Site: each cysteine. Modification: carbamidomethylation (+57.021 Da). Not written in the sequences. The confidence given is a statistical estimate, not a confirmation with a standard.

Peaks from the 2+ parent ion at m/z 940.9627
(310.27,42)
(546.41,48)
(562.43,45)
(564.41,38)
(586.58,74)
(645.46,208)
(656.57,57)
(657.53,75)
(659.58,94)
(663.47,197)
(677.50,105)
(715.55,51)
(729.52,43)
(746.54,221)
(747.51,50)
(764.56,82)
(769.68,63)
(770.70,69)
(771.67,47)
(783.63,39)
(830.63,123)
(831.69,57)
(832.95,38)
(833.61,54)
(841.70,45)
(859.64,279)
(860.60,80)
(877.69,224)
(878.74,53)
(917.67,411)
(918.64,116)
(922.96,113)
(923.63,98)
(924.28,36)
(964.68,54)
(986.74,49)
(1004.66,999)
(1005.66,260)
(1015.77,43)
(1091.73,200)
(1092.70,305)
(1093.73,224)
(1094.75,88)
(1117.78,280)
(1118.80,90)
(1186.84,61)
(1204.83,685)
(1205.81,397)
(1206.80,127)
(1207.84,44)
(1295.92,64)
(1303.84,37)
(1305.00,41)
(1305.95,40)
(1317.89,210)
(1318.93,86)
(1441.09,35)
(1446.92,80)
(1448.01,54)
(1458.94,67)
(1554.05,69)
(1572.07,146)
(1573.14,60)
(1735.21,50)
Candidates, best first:
#1 GTLYEISLSSDEYIYK: 0.99
Modifications: none | Molecular formula: C86H129N17O30 | Share of listed intensity explained: 71% | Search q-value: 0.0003 | Observed mass: 1879.911 Da
Peaks accounted for:
* 310.27 = y2+
* 546.41 = b5-H2O+
* 564.41 = b5+
* 586.58 = y4+
* 659.58 = b6-H2O+
* 677.50 = b6+
* 715.55 = y5+
* 746.54 = b7-H2O+
* 747.51 = b7-H2O+ isotope
* 764.56 = b7+
* 830.63 = y6+
* 831.69 = y6+ isotope
* 859.64 = b8-H2O+
* 860.60 = b8-H2O+ isotope
* 877.69 = b8+
* 878.74 = b8+ isotope
* 917.67 = y7+
* 918.64 = y7+ isotope
* 964.68 = b9+
* 986.74 = y8-H2O+
* 1004.66 = y8+
* 1005.66 = y8+ isotope
* 1117.78 = y9+
* 1118.80 = y9+ isotope
* 1186.84 = y10-H2O+
* 1204.83 = y10+
* 1205.81 = y10+ isotope
* 1295.92 = b12+
* 1317.89 = y11+
* 1318.93 = y11+ isotope
* 1446.92 = y12+
* 1448.01 = y12+ isotope
* 1458.94 = b13+
* 1554.05 = b14-H2O+
* 1572.07 = b14+
* 1573.14 = b14+ isotope
* 1735.21 = b15+

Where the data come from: Origin (species): Selaginella moellendorffii. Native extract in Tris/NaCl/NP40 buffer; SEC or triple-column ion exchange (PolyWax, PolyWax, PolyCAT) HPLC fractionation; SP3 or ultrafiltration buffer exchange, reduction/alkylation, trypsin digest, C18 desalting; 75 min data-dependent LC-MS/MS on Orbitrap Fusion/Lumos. The sample: run type: fraction series; material: green tissue; extract: native protein extract, size exclusion chromatography; fraction: SEC fraction 30. Proteolysis: trypsin. Data acquired on Orbitrap Fusion Lumos. Fragments were measured at unit resolution, so match them within 0.5 m/z.